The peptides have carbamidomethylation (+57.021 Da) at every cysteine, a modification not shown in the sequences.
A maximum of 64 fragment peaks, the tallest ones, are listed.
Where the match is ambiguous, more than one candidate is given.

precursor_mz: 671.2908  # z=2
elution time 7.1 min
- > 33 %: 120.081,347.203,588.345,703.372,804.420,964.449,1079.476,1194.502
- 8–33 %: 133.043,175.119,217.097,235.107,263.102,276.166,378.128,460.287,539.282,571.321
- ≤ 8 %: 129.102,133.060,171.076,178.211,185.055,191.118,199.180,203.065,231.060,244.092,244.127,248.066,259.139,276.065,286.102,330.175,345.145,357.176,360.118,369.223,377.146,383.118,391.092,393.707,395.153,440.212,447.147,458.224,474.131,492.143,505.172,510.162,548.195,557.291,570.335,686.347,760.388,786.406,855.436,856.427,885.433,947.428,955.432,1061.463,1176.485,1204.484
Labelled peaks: 120.081 [F immonium], 133.043 [C(cam) immonium], 175.119 [y1], 203.065 [int DD-CO], 231.060 [int DD], 235.107 [a2], 244.092 [int DQ], 259.139 [y2-NH3], 263.102 [b2], 276.065 [int DC], 276.166 [y2], 330.175 [y3-NH3], 347.203 [y3], 357.176 [int DQL], 360.118 [b3-H2O], 378.128 [b3], 391.092 [int DDC], 393.707 [y7-H2O^2+], 458.224 [int TDQL], 460.287 [y4], 505.172 [int CTDQ], 570.335 [y5-H2O], 571.321 [y5-NH3], 588.345 [y5], 686.347 [y6-NH3], 703.372 [y6], 786.406 [y7-H2O], 804.420 [y7], 947.428 [y8-NH3], 964.449 [y8], 1061.463 [y9-H2O], 1079.476 [y9], 1176.485 [y10-H2O], 1194.502 [y10]
Best hit: FDDCTDQLATR (99%)
Mass error: +0.3 ppm; Share of listed intensity explained: 86%; Backbone bonds with an ion: 10 of 10; Precursor neutral mass: 1340.567 Da; Stretches of unproven order: none

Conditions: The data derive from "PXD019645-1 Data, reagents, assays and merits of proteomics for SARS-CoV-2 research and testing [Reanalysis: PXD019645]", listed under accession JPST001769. The data also served to build spectral libraries for DIA and PRM assays of SARS-CoV-2 proteins. Digest: trypsin. The mass spectrometer used for acquisition was Orbitrap Fusion Lumos.